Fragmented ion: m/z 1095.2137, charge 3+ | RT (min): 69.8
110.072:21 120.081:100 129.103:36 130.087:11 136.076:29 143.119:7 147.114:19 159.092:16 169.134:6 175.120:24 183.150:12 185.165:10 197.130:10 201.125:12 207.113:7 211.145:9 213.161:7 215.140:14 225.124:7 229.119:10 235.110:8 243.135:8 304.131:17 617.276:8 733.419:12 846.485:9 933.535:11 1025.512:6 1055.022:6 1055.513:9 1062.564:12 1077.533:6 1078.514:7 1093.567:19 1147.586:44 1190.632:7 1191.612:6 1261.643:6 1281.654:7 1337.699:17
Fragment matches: 147.114: y1+; 733.419: y7+; 846.485: y8+; 933.535: y9+; 1062.564: y10+; 1190.632: y11+; 1337.699: y12+; 129.103: y1-H2O+; 130.087: y1-NH3+; 304.131: b3-H2O+; 110.072: immonium H; 120.081: immonium F
Peptide: SSFSSGGIDALNVHANEFIFQESLSTGEIVK
Match confidence: 60%
Alternatives: -

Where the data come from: The digesting enzyme was trypsin. The method of fragmentation was HCD.